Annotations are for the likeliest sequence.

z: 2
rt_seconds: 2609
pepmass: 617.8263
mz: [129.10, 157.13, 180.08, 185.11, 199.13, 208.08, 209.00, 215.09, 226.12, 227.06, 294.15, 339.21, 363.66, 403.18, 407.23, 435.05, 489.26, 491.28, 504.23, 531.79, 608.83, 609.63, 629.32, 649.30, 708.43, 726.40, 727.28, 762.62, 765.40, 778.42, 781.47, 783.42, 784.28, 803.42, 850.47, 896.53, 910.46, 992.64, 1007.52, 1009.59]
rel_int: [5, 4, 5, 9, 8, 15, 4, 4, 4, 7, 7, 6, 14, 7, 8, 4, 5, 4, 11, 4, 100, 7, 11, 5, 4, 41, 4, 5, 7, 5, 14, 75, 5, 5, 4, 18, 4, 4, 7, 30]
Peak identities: [(185.11, "y1+"), (403.18, "y3+"), (629.32, "y5+"), (726.40, "y6+"), (363.66, "y6++"), (783.42, "y7+"), (896.53, "y8+"), (1009.59, "y9+"), (226.12, "b2+"), (339.21, "b3+"), (708.43, "y6-H2O+"), (765.40, "y7-H2O+"), (992.64, "y9-NH3+"), (208.08, "b2-H2O+"), (491.28, "b5-H2O+"), (608.83, "parent-H2O++"), (727.28, "y6+ isotope"), (784.28, "y7+ isotope")]
Top candidate: QPLLGPPESMR[Label:13C(6)15N(4)]
Estimated confidence: 0.99
Mods: a heavy SILAC label on R11
Elemental formula: C47[13C]6H89N11[15N]4O16S

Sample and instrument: The origin of the sample is Homo sapiens. Experimental condition: strain: HEK293 Flp-In T-REx; material: whole cell lysate; medium: SILAC DMEM high glucose with 10% dialyzed FBS; time: 72 h after siRNA transfection; silac mix: TRABD siRNA versus non-targeting siRNA. The enzyme used for digestion was trypsin. Run on Orbitrap Ascend, fragmented with HCD. Expect fragment mass errors of up to 0.5 m/z.